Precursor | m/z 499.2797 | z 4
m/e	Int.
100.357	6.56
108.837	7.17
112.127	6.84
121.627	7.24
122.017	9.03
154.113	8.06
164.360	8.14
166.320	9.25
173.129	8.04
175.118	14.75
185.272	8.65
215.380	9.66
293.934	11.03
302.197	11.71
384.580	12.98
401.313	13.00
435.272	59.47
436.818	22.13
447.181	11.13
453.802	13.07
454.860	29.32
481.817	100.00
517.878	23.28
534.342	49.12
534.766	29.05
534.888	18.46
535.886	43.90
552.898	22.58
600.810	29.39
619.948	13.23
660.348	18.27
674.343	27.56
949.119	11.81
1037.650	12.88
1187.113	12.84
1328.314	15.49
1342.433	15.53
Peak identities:
m/z 175.12: y1
m/z 435.27: y3
m/z 534.34: y4
m/z 600.81: b11++
m/z 674.34: b12++
Peptide matches:
  KQHAAELHLGDFLVFLR | 90%
Modifications: none
Calculated mass: 1993.0898 Da
Explained intensity: 25%
Backbone bonds with an ion: 5 of 16
From protein: Probable E3 ubiquitin-protein ligase HERC1 (HERC1, Q15751)
Protein positions: 1896-1912
Taxon: Homo sapiens
Measured neutral mass: 1993.090 Da
Order not fixed by the main ion series: K1-D11, F15-L16

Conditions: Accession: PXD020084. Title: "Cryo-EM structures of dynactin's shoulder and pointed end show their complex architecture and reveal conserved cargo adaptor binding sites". Organism(s): Homo sapiens. Recorded for this sample: run type: fraction series; material: purified dynactin complex from brain; treatment: BS3 crosslinking; dose: 1.5 mM BS3; time: 2 hours crosslinking at 4 °C; extract: strong cation exchange crosslink enrichment; fraction: SCX fractions 24-27. The proteins had been digested by trypsin. The experiment used Orbitrap Fusion Lumos as its mass spectrometer.